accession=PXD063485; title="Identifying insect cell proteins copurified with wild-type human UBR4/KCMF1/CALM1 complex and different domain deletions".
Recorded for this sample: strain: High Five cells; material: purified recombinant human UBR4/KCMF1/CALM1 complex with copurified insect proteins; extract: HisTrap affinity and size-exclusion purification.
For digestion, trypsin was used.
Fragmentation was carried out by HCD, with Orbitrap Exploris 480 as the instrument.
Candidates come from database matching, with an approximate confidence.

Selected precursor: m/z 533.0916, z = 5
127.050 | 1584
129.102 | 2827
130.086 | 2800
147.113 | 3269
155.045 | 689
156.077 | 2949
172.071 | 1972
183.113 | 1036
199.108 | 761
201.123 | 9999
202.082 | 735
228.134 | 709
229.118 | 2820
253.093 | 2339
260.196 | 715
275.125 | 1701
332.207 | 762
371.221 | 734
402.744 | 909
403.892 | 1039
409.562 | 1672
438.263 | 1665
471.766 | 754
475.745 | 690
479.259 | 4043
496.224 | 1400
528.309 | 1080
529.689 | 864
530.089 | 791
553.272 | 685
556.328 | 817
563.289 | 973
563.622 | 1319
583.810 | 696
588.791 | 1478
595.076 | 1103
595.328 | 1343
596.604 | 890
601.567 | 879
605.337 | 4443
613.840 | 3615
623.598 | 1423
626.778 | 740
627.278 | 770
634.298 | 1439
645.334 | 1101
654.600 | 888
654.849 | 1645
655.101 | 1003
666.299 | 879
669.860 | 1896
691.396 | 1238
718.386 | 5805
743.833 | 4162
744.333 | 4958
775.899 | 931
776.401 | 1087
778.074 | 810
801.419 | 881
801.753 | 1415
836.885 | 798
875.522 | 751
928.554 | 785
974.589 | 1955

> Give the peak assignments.
147.113: y1 | 260.196: y2 | 928.554: y8 | 605.337: y11++ | 403.892: y11+++ | 669.860: y12++ | 718.386: y13++ | 479.259: y13+++ | 775.899: y14++ | 563.289: y15+++ | 172.071: b2 | 691.396: b6 | 402.744: b7++ | 875.522: b8 | 438.263: b8++ | 974.589: b9 | 556.328: b10++ | 371.221: b10+++ | 613.840: b11++ | 409.562: b11+++ | 801.419: b22+++ | 129.102: y1-H2O | 130.086: y1-NH3 | 155.045: b2-NH3 | 529.689: parent-NH3^5 | 228.134: internal NL | 253.093: internal HD | 563.622: y15+++ 13C | 776.401: y14++ 13C | 801.753: b22+++ 13C

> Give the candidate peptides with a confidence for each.
GNLIRHLAVHDPESGHQERALALK
Confidence: 99%

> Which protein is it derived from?
Transcriptional repressor CTCFL-like (LOC113503682, A0A7E5WLA4), residues 489 to 512.

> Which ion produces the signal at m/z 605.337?
m/z 605.337, ion y11++, the last 11 residues (SGHQERALALK), charge 2+.

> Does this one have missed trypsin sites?
The enzyme failed to cut after R5 and R19, giving a count of 2.